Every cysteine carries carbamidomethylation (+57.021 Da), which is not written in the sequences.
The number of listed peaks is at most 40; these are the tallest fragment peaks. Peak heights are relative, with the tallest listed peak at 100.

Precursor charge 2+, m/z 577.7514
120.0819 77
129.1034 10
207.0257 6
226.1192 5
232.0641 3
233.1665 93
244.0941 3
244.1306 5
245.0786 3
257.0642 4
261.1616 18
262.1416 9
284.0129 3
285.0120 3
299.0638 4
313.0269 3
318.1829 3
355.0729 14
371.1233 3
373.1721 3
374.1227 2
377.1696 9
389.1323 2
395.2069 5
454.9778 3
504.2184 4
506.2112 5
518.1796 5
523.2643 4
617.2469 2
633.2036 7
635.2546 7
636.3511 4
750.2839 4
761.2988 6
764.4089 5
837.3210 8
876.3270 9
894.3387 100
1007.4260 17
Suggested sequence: FLGSDEEDKD
Match probability: 99%
Modifications: none; Precursor mass error: +9.3 ppm; Intensity explained: 79%; Cleavages seen: 8 of 9; Source protein: Nuclear pore complex protein Nup88 (NUP88, Q99567); Species: Homo sapiens; Stretches of unproven order: K9-D10
Annotation: 262.1416 y2 +KD, 377.1696 y3 +D, 506.2112 y4 +E, 635.2546 y5 +E, 750.2839 y6 +D, 837.3210 y7 +S, 894.3387 y8 +G, 1007.4260 y9 +L, 504.2184 y9++, 261.1616 b2 +FL, 318.1829 b3 +G, 244.1306 y2-H2O, 617.2469 y5-H2O, 876.3270 y8-H2O, 233.1665 a2, 245.0786 internal DE, 373.1721 internal EDK, 374.1227 internal DEE, 389.1323 internal GSDE, 120.0819 imm(F)

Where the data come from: The biological source of the sample is Homo sapiens. MS2 fragmentation method: HCD.